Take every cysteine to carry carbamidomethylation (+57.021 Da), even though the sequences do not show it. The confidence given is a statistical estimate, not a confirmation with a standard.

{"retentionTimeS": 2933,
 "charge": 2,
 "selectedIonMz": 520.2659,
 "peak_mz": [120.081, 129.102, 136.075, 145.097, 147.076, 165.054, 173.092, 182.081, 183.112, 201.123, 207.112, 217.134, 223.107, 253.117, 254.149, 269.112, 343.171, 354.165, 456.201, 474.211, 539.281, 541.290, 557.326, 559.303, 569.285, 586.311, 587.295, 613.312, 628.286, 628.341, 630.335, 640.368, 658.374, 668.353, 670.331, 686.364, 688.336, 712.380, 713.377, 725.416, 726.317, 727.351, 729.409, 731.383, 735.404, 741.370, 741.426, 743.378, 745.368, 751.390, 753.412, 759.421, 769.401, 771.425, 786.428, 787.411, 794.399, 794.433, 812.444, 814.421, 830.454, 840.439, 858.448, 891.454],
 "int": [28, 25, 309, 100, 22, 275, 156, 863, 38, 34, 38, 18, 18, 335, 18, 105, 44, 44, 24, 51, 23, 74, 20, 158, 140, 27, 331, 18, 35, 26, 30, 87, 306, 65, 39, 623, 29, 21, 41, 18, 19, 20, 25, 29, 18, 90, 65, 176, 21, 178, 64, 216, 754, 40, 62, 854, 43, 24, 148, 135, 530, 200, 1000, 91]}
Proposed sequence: EGRMIVTAY [0.99]
Mods: none; Chemical formula: C45H74N12O14S; Monoisotopic mass: 1038.5168 Da; Explained intensity: 73%; Protein: Transcriptional adapter 1 (TADA1, Q96BN2); Location: 152-160; Residues whose order the peaks leave open: E1-R3
Explained peaks:
858.448 → b8
182.081 → y1
787.411 → b7
769.401 → b7-H2O
686.364 → b6
830.454 → a8
253.117 → y2
587.295 → b5
136.075 → imm(Y)
759.421 → a7
840.439 → b8-H2O
559.303 → a5
173.092 → internal TA
569.285 → b5-H2O
145.097 → internal TA-CO
668.353 → b6-H2O
474.211 → b4
343.171 → b3
354.165 → y3
183.112 → internal VT-H2O
201.123 → internal VT
456.201 → b4-H2O

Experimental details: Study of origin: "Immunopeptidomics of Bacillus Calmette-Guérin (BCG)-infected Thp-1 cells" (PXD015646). Recorded for this sample: organism: Homo sapiens infected with Mycobacterium bovis BCG; strain: THP-1; material: macrophage-like cells (PMA-differentiated); treatment: infection with BCG-GFP; extract: HLA class I-bound peptides (W6/32 immunoprecipitation); fraction: pooled odd HPLC fractions. Sample preparation did not include digestion with a protease. Spectra were acquired on Orbitrap Fusion Lumos.